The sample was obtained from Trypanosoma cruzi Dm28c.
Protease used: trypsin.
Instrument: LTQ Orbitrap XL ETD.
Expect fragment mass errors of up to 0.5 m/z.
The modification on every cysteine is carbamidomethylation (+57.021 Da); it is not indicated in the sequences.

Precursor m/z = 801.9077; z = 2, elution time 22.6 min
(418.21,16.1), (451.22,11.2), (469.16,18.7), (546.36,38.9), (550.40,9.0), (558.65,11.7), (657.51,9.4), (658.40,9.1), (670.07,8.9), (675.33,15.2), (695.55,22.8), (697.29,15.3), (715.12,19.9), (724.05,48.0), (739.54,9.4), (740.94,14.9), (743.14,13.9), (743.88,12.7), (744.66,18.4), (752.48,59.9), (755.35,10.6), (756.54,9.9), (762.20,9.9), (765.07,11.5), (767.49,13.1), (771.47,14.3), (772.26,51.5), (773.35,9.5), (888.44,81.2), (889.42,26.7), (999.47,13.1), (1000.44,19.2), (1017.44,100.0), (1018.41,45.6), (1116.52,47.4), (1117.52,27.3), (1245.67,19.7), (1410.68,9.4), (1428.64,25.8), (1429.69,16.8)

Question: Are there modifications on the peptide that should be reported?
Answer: Modifications to report: none.

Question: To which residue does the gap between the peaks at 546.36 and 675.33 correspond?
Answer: Observed 128.97, residue mass 129.04, matched to glutamate (E).

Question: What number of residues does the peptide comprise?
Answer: Length: 15 residues.

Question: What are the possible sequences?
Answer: VGGGSEVEVNEKKDR
Estimated probability: 0.99

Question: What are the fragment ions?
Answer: y3 (418.21); b6-H2O (469.16); y4 (546.36); y5 (675.33); y12²⁺ (695.55); b8-H2O (697.29); y13²⁺ (724.05); y14²⁺ (752.48); y7 (888.44); y7 isotope (889.42); y8-H2O (999.47); y8-NH3 (1000.44); y8 (1017.44); y8 isotope (1018.41); y9 (1116.52); y9 isotope (1117.52); y10 (1245.67); b14-H2O (1410.68); b14 (1428.64)

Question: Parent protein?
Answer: Chaperonin HSP60, mitochondrial (HSP60, Q95046), residues 391 to 405 (not unique: other genes encoding it, 17).

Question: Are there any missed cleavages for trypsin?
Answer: 2, located after K12 and K13.

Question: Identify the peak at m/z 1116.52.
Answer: At m/z 1116.52: y9, corresponding to the last 9 residues (VEVNEKKDR), charge 1+.